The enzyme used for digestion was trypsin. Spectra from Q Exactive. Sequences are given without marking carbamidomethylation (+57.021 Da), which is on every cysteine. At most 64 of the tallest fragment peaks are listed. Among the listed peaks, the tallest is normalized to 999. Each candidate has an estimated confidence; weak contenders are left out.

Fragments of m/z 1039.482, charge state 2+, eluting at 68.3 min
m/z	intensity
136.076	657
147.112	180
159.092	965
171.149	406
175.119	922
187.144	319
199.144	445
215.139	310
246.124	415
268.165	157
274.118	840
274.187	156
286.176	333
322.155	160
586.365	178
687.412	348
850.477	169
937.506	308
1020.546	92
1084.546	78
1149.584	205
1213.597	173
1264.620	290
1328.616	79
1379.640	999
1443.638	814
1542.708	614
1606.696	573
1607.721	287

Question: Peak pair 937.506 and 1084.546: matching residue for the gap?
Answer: That is a gap of 147.040, so it matches methionine (M) with oxidation (residue mass 147.035).

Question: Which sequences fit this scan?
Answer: VVSWYDN(deam)EM(ox)SYTAQLVR, 0.99

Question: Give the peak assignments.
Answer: {"175.119": "y1", "274.187": "y2", "586.365": "y5", "687.412": "y6", "850.477": "y7", "937.506": "y8", "1084.546": "y9", "1213.597": "y10", "1328.616": "y11", "1443.638": "y12", "1606.696": "y13", "199.144": "b2", "286.176": "b3", "1020.546": "y9-CH4SO", "1149.584": "y10-CH4SO", "1264.620": "y11-CH4SO", "1379.640": "y12-CH4SO", "1542.708": "y13-CH4SO", "268.165": "b3-H2O", "171.149": "a2", "246.124": "internal-SW-CO", "274.118": "internal-SW", "136.076": "imm Y", "159.092": "imm W"}

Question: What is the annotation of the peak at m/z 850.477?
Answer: The annotation at m/z 850.477 is y7, which stands for the last 7 residues (YTAQLVR), charge 1+.

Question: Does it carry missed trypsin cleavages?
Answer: None were missed.

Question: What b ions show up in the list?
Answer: b2 and b3.